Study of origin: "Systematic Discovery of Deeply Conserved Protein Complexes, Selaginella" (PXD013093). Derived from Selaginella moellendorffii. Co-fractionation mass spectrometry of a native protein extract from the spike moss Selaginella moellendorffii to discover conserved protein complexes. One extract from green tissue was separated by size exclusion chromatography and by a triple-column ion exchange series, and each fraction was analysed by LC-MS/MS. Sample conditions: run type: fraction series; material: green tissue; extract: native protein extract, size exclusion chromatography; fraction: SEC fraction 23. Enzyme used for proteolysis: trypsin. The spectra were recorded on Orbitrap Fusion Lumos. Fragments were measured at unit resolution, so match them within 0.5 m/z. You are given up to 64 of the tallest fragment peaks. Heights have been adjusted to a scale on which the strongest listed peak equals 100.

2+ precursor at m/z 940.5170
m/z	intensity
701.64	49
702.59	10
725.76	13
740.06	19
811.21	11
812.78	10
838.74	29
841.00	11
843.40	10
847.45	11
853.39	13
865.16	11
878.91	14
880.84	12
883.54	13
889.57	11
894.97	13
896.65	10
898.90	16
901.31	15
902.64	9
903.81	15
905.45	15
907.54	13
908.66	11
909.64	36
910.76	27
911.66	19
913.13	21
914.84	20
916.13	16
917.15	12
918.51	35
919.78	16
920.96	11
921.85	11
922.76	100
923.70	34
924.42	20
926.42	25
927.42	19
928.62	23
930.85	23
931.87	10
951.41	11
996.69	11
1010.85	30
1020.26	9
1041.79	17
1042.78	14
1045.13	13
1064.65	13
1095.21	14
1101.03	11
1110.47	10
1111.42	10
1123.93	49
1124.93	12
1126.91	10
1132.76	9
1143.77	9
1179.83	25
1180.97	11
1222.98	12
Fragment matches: [(701.64, "y6"), (838.74, "y7 +H"), (909.64, "y8 +A"), (1010.85, "y9 +T"), (1123.93, "y10 +L"), (1222.98, "y11 +V"), (1179.83, "b11"), (702.59, "y6 isotope"), (1124.93, "y10 isotope"), (1180.97, "b11 isotope")]
Candidate: TQTVDLVLTAHPTQSIR
Reliability: near certain, 99%
Modified residues: none
Precursor error: +1.7 ppm
Matched intensity: 23%
Cleavages seen: 6 of 16
Measured neutral mass: 1879.019 Da
Order not fixed by the main ion series: T1-L6, P12-R17